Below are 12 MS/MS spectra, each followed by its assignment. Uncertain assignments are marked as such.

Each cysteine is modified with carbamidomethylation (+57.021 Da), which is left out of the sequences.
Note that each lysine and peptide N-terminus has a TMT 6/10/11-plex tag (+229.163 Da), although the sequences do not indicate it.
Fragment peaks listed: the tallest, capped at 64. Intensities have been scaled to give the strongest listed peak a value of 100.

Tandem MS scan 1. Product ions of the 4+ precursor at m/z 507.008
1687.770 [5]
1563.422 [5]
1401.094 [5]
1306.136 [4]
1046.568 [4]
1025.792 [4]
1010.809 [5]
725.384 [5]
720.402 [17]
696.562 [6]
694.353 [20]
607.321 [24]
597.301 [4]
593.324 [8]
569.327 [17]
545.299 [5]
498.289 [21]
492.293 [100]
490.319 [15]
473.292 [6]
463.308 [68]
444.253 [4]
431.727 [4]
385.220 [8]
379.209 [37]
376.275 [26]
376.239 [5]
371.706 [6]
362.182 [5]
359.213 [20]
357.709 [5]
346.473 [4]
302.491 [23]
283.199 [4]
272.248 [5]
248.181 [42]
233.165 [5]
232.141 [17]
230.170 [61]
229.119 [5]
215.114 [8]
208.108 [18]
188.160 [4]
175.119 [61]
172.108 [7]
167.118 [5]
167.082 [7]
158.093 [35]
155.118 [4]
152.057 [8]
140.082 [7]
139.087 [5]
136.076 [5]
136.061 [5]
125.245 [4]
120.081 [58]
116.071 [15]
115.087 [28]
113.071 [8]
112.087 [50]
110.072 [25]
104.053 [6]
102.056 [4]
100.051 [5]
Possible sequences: {"ERASS(+79.97)PPDRIDIFGR": 0.75, "ERAS(+79.97)SPPDRIDIFGR": 0.25}
Too few site-determining ions to place the modification firmly.
Taxon: Homo sapiens
Annotated peaks under the best match: y1 175.119; y2 232.141; y3 379.209; y4 492.293; y5 607.321; y6 720.402; y10^2 593.324; b1 359.213; y1-NH3 158.093; y2-NH3 215.114; y3-NH3 362.182; b2-NH3 498.289; b3-NH3 569.327; b5-H3PO4^2 371.706; internal ID 229.119; internal DRI 385.220; internal PDRID 597.301; internal PPDRID 694.353; imm(E) 102.056; imm(R-NH3) 112.087; imm(F) 120.081; cleaved tag 230.170

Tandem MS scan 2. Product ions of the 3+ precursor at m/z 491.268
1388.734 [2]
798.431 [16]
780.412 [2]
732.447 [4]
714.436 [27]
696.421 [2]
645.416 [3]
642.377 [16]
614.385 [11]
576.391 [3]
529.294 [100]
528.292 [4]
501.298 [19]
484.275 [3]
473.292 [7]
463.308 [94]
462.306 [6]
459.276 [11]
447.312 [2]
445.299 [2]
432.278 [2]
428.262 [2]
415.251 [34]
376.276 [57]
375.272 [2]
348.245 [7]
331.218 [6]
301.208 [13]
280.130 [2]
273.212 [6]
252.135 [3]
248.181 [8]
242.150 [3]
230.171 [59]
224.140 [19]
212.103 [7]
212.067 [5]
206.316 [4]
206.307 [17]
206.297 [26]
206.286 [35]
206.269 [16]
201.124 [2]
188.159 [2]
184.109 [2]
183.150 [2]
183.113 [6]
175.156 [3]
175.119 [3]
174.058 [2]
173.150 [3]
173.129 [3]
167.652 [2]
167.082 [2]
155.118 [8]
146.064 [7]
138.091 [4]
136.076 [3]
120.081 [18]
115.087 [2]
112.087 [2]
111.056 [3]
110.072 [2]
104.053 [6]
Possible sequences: {"ANNLSS(+79.97)LSK": 0.55, "ANNLS(+79.97)SLSK": 0.45}
Too few site-determining ions to place the modification firmly.
Taxon: Homo sapiens
Annotated peaks under the best match: y1 376.276; y2 463.308; y3 576.391; b1 301.208; b2 415.251; b3 529.294; b4 642.377; y2-H2O 445.299; y4-H3PO4 645.416; y5-H3PO4 732.447; b6-H3PO4 798.431; a1 273.212; a3 501.298; a4 614.385; internal LS-CO 173.129; internal LS-H2O 183.113; internal LS 201.124; cleaved tag 230.171

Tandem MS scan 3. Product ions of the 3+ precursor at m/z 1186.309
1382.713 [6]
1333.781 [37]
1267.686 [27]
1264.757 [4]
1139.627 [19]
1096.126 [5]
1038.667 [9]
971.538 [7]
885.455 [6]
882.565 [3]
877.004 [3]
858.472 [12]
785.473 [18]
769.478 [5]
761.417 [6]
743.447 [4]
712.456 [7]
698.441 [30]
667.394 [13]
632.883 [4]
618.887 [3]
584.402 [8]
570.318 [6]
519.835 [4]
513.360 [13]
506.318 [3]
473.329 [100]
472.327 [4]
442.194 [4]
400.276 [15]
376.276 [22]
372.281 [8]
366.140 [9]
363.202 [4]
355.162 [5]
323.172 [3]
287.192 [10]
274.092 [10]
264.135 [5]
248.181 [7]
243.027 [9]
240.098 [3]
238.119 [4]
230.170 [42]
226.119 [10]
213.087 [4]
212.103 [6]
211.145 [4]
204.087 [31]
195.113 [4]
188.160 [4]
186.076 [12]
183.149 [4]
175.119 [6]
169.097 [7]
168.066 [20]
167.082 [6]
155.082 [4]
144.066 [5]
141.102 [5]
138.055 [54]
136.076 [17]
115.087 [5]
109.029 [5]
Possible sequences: {"GLLAQGLRPES(+79.97)PPPAGPLLN(+0.98)GAPAGESPQPK at M+1": 0.90}
Backbone bonds with an ion: 17 of 30 | Taxon: Homo sapiens | Residues whose order the peaks leave open: P9-E10, S11-L19, G21-A22, P23-A24, G25-E26, P28-Q29
Annotated peaks: y1 376.276; y2 473.329; y4 698.441; y5 785.473; y7 971.538; y9 1139.627; y9^2 570.318; y11 1267.686; y12 1382.713; b1 287.192; b2 400.276; b3 513.360; b4 584.402; b5 712.456; b6 769.478; b7 882.565; b8 1038.667; b8^2 519.835; b10 1264.757; b10^2 632.883; b11-H3PO4 1333.781; b11-H3PO4^2 667.394; b16-H3PO4^2 877.004; b20-H3PO4^2 1096.126; a2 372.281; internal PA-CO 141.102; internal GP 155.082; internal PA 169.097; internal PL-CO 183.149; internal PP 195.113; internal PL 211.145; internal PQ 226.119; internal PQP 323.172; internal PAGE 355.162; internal PPPA 363.202; internal ESPQ 442.194; cleaved tag 230.170

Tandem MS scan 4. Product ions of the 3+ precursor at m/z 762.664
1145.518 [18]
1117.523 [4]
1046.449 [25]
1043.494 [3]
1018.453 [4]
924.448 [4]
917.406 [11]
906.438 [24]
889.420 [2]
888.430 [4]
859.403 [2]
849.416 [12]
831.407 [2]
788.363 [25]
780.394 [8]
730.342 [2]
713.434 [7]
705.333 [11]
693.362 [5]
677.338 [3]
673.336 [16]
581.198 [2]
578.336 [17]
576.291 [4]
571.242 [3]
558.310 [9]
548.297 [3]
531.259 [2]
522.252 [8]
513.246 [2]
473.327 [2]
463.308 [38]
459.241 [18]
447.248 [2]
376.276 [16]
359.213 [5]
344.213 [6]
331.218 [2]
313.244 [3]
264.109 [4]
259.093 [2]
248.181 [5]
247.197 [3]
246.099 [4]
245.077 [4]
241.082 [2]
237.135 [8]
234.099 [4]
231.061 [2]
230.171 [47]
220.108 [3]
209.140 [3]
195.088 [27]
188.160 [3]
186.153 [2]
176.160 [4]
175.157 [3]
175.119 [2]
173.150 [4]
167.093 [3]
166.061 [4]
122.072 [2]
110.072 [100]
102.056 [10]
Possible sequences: {"NDVDDEEVHGS(+79.97)SDDSK": 0.90, "NDVDDEEVHGSS(+79.97)DDSK": 0.10}
Too few site-determining ions to place the modification firmly.
Backbone bonds with an ion: 13 of 15 | Taxon: Homo sapiens | Residues whose order the peaks leave open: H9-S11
Annotated peaks under the best match: y1 376.276; y2 463.308; y3 578.336; y4 693.362; y5 780.394; y8^2 571.242; b1 344.213; b2 459.241; b3 558.310; b4 673.336; b5 788.363; b6 917.406; b7 1046.449; b8 1145.518; y6-H3PO4 849.416; y7-H3PO4 906.438; y8-H3PO4 1043.494; y8-H3PO4^2 522.252; a6 889.420; a7 1018.453; a8 1117.523; internal HG-CO 167.093; internal HG 195.088; internal VH-CO 209.140; internal DD 231.061; internal VH 237.135; internal EE-H2O 241.082; internal DE 245.077; internal EE 259.093; imm(E) 102.056; imm(H) 110.072; cleaved tag 230.171

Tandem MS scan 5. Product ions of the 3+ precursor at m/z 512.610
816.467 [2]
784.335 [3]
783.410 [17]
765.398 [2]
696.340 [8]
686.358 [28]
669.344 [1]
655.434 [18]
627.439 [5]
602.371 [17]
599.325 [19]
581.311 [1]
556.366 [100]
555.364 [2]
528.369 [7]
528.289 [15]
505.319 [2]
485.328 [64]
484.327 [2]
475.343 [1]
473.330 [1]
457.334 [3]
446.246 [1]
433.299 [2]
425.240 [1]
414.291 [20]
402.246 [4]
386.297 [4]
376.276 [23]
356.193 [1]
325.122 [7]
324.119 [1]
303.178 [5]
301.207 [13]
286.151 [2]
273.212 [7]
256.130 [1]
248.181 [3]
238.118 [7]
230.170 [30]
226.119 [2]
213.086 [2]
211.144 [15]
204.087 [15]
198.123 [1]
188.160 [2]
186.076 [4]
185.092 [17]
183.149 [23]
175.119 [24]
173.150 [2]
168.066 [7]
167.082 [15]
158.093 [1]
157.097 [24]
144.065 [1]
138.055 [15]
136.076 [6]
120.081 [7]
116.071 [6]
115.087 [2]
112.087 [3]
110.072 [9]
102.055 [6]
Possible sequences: {"ALAAVPSAGS(+79.97)VQR": 0.98}
Backbone bonds with an ion: 9 of 12 | Taxon: Homo sapiens | Residues whose order the peaks leave open: S7-S10
Annotated peaks: y1 175.119; y2 303.178; y3 402.246; y7 784.335; b1 301.207; b2 414.291; b3 485.328; b4 556.366; b5 655.434; y1-NH3 158.093; y2-NH3 286.151; y5-H3PO4 528.289; y6-H3PO4 599.325; y7-H3PO4 686.358; y8-H3PO4 783.410; a1 273.212; a2 386.297; a3 457.334; a4 528.369; a5 627.439; internal PS-CO 157.097; internal PS-H2O 167.082; internal PS 185.092; internal PSA-H2O 238.118; internal PSA 256.130; imm(R-NH3) 112.087; cleaved tag 230.170

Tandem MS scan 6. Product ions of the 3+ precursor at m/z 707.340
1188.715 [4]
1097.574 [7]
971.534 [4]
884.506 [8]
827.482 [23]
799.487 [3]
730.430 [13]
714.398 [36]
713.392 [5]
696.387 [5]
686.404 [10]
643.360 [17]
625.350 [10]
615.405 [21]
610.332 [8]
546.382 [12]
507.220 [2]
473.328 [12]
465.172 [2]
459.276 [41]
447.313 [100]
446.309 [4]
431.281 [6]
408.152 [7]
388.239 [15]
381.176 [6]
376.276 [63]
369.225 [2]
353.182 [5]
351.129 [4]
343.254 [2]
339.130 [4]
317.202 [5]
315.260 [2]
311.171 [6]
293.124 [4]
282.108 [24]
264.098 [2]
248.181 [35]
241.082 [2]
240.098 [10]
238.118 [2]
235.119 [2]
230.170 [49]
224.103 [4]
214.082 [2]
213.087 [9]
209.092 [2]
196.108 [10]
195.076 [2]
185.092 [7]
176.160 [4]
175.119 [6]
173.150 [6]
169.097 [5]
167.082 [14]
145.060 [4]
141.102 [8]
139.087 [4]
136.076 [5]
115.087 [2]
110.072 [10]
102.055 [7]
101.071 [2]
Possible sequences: {"SAAPSALGSGS(+79.97)PDS(+79.97)VAK": 0.75, "SAAPSALGS(+79.97)GSPDS(+79.97)VAK": 0.20}
Too few site-determining ions to place the modification firmly.
Taxon: Homo sapiens
Annotated peaks under the best match: y1 376.276; y2 447.313; y3 546.382; b1 317.202; b2 388.239; b3 459.276; b5 643.360; b6 714.398; b7 827.482; b8 884.506; b9 971.534; y4-H3PO4 615.405; y5-H3PO4 730.430; b5-H2O 625.350; b6-H2O 696.387; b11-H3PO4 1097.574; a3 431.281; a6 686.404; a7 799.487; internal AP-CO 141.102; internal GS 145.060; internal PS-H2O 167.082; internal AP 169.097; internal PS 185.092; internal PD 213.087; cleaved tag 230.170

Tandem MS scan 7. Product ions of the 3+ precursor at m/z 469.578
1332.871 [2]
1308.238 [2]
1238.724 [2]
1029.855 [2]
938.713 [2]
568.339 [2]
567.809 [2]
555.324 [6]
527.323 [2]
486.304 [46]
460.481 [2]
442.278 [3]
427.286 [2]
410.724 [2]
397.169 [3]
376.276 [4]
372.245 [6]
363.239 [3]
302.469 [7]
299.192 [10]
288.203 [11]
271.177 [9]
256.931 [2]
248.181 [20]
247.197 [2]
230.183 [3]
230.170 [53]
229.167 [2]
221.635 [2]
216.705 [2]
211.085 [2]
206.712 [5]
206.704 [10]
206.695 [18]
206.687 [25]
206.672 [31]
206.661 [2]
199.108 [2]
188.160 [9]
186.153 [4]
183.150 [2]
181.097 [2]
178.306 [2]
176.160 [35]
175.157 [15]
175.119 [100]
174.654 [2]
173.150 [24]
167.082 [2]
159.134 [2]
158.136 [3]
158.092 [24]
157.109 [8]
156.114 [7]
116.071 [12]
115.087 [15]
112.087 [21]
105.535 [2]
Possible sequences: {"S(+79.97)KS(+79.97)PTLR": 0.98}
Backbone bonds with an ion: 4 of 6 | Taxon: Homo sapiens | Residues whose order the peaks leave open: K2-S3, P4-T5
Annotated peaks: y1 175.119; y2 288.203; y4 486.304; b1 397.169; y1-H2O 157.109; y1-NH3 158.092; y2-NH3 271.177; y5-H3PO4 555.324; b6-H3PO4^2 567.809; imm(R-NH3) 112.087; cleaved tag 230.170

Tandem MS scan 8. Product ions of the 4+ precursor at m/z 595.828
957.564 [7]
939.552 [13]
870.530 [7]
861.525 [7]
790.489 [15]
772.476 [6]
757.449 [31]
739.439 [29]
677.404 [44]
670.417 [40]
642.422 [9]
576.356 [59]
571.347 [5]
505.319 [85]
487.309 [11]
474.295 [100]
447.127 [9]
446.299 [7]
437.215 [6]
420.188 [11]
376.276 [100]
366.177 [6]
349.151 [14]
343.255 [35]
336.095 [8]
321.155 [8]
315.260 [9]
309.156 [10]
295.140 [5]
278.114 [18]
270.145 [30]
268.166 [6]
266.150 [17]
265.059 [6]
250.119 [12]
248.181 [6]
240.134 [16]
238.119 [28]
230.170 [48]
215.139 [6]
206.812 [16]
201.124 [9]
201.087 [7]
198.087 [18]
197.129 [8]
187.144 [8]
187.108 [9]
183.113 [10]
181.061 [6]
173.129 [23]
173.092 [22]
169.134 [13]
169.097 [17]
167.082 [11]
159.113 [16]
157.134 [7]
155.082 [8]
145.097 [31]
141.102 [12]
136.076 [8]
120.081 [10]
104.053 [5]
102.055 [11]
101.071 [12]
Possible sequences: {"LMPVSLSVQS(+79.97)PAALTAEK": 0.90, "LMPVSLS(+79.97)VQSPAALTAEK": 0.10}
Too few site-determining ions to place the modification firmly.
Backbone bonds with an ion: 13 of 17 | Taxon: Homo sapiens | Residues whose order the peaks leave open: V8-A12
Annotated peaks under the best match: y1 376.276; y2 505.319; y3 576.356; y4 677.404; y5 790.489; y6 861.525; b1 343.255; b2 474.295; b3 571.347; b4 670.417; b5 757.449; b6 870.530; b7 957.564; y2-H2O 487.309; y5-H2O 772.476; b5-H2O 739.439; b7-H2O 939.552; a1 315.260; a2 446.299; a4 642.422; internal PA-CO 141.102; internal TA-CO 145.097; internal TA-H2O 155.082; internal VS-CO 159.113; internal PA 169.097; internal PV-CO 169.134; internal TA 173.092; internal SL-CO 173.129; internal SL-H2O 183.113; internal VS 187.108; internal LT-CO 187.144; internal PV 197.129; internal AE 201.087; internal SL 201.124; internal LT 215.139; internal PAA 240.134; internal S(+79.97)P 265.059; internal S(+79.97)PA 336.095; imm(Q) 101.071; imm(E) 102.055; imm(M) 104.053; cleaved tag 230.170

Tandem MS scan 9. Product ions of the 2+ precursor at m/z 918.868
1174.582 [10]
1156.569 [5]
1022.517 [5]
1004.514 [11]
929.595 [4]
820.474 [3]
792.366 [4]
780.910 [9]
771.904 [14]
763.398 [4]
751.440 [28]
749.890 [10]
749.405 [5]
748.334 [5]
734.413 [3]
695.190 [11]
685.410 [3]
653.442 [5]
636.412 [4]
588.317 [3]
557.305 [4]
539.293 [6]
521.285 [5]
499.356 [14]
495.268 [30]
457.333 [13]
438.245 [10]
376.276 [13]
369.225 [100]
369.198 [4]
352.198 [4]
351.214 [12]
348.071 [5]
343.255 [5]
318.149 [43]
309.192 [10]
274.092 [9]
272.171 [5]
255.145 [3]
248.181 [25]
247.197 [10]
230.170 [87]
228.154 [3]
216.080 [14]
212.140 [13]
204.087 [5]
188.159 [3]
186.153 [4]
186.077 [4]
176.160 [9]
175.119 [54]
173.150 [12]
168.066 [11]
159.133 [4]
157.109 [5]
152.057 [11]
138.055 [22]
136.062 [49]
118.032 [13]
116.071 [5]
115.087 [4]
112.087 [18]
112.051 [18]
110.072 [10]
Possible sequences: {"IRHDS(+79.97)S(+79.97)DTS(+79.97)PPR": 0.75, "IRHDS(+79.97)SDT(+79.97)S(+79.97)PPR": 0.15, "IRHDSS(+79.97)DT(+79.97)S(+79.97)PPR": 0.10}
Too few site-determining ions to place the modification firmly.
Taxon: Homo sapiens
Annotated peaks under the best match: y1 175.119; y2 272.171; y3 369.225; b1 343.255; b2 499.356; b3 636.412; b4 751.440; y1-H2O 157.109; y2-NH3 255.145; y3-H2O 351.214; y3-NH3 352.198; y4-H3PO4 438.245; y5-H3PO4 539.293; b4-NH3 734.413; imm(H) 110.072; imm(R-NH3) 112.087; cleaved tag 230.170

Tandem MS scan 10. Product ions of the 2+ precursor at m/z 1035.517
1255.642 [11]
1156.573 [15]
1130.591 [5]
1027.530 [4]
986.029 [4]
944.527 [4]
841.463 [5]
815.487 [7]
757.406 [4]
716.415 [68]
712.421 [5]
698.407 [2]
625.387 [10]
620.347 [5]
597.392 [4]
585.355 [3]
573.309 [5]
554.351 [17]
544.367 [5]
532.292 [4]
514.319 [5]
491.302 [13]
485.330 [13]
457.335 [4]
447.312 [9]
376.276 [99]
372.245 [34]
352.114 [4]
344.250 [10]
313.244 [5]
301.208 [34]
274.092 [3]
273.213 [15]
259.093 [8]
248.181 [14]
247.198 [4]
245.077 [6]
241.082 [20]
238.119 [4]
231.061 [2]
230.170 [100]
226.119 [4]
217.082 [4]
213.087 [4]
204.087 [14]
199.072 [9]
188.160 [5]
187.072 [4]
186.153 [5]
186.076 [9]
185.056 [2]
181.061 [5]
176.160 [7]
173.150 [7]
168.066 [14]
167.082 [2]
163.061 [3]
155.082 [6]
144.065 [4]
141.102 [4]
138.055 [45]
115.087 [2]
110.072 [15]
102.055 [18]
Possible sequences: unidentified

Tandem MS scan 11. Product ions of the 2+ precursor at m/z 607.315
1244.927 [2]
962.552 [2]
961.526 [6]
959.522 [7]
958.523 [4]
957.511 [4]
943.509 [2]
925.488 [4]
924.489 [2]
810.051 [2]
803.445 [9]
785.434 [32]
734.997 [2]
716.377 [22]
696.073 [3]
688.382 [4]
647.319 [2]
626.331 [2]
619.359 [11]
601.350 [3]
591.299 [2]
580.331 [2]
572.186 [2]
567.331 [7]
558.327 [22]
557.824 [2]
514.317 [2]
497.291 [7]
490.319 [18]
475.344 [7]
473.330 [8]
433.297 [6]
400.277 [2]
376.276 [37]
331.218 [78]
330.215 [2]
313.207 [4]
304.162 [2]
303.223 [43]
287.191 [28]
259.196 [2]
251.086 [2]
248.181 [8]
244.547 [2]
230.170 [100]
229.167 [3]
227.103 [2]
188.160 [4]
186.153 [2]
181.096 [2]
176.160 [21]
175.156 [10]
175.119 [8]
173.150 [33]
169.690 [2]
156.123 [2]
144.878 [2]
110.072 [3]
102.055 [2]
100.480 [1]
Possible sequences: {"TPS(+79.97)EGGK": 0.95, "T(+79.97)PSEGGK": 0.05}
Too few site-determining ions to place the modification firmly.
Backbone bonds with an ion: 5 of 6 | Taxon: Homo sapiens | Residues whose order the peaks leave open: P2-S3
Annotated peaks under the best match: y1 376.276; y2 433.297; y3 490.319; y4 619.359; b1 331.218; y4-H2O 601.350; y5-H3PO4 688.382; y6-H3PO4 785.434; b3-H3PO4 497.291; b4-H3PO4 626.331; a1 303.223; a2 400.277; precursor-H3PO4^2 558.327; imm(E) 102.055; cleaved tag 230.170

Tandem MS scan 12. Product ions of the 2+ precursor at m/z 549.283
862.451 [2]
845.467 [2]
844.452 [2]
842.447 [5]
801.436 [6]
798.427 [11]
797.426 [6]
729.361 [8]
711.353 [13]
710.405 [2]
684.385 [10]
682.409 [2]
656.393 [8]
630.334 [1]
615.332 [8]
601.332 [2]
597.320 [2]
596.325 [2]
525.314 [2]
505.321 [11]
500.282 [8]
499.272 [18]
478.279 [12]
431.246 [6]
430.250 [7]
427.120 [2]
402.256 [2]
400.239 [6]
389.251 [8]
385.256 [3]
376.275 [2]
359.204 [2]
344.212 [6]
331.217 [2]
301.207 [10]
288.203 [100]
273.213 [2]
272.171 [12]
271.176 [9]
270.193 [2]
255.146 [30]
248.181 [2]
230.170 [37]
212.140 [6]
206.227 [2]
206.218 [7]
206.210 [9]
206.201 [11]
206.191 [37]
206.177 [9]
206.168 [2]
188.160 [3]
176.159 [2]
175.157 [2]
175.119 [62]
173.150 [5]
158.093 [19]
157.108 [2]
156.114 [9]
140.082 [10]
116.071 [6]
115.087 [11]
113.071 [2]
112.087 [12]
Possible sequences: not identified

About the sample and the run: This one is from Homo sapiens. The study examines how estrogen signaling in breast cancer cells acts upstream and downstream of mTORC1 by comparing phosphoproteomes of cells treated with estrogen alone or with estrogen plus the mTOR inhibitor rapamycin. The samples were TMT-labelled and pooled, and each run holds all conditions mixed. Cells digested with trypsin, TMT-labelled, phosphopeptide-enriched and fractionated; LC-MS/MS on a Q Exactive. Mass spectrometer used: Q Exactive.